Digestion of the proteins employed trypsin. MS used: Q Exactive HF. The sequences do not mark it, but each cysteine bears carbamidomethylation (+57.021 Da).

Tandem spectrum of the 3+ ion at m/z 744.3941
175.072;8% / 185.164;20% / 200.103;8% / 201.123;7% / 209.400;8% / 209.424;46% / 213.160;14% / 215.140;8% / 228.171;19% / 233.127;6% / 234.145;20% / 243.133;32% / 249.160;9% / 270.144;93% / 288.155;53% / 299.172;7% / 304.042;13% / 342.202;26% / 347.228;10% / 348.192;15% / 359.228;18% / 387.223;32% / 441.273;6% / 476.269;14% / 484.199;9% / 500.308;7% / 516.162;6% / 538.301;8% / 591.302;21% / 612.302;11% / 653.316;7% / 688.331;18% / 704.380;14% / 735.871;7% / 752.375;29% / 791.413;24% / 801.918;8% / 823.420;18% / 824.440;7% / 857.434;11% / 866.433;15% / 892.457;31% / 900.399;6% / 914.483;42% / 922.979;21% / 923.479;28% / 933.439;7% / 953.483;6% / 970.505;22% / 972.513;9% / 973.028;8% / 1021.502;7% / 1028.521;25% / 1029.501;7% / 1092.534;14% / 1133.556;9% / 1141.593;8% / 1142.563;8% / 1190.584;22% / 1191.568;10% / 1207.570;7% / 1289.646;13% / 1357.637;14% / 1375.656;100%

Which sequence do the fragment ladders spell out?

A neutral mass of 2230.160 Da follows from the precursor at m/z 744.3941 with charge 3+.

y series, read from the C-terminus, beginning at water plus a proton (19.018):
y2 234.145: +215.127 = a gap that fits K + S (order open)
y3 347.228: +113.083 = L/I
y4 476.269: +129.041 = E
y5 591.302: +115.033 = D
y6 704.380: +113.078 = L/I
y7 791.413: +87.033 = S
y8 892.457: +101.044 = T
y9 1021.502: +129.045 = E
y10 1092.534: +71.032 = A
y11 1207.570: +115.036 = D
y13 1375.656: +168.086 = a gap that fits A + P (order open)
Difference between MH+ and the last y ion: 855.51 = residues not identified by this step

b ions in order from the N-terminus, measured from a proton (1.007):
b2 175.072: +174.065 = a mass that would fit S + S
b3 288.155: +113.083 = L/I
b4 387.223: +99.068 = V
b5 500.308: +113.085 = L/I

b 500.308 plus y 1375.656 differs from the neutral mass plus two protons by 356.21 = residues not identified by this step

That gives <gap 174.065>LVL<gap 356.21><gap 168.086>DAETSLDEL<gap 215.127>; these steps do not settle the rest. Any L could be I.

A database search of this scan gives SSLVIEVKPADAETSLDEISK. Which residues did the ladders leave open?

174.065: SS, 174.064 by calculation
356.21: EVK, 356.206 by calculation
168.086: PA, 168.090 by calculation
215.127: SK, 215.127 by calculation
Calculated mass 2230.158 Da; observed 2230.160 Da.

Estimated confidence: very high
Explained peaks: y2 234.145, y3 347.228, y4 476.269, y5 591.302, y6 704.380, y7 791.413, y8 892.457, y9 1021.502, y10 1092.534, y11 1207.570, y13 1375.656, y13²⁺ 688.331, y14²⁺ 752.375, y15²⁺ 801.918, y16²⁺ 866.433, y17²⁺ 922.979, y18²⁺ 972.513, b2 175.072, b3 288.155, b4 387.223, b5 500.308, y13-H2O 1357.637, y16-H2O²⁺ 857.434, b3-H2O 270.144, a4 359.228, int(LV-CO) 185.164, int(SL) 201.123, int(LV) 213.160, int(IE-CO) 215.140, int(VK) 228.171, int(IE) 243.133, int(VIE) 342.202, int(VIEV) 441.273, int(PADAE) 484.199, y17²⁺ 13C 923.479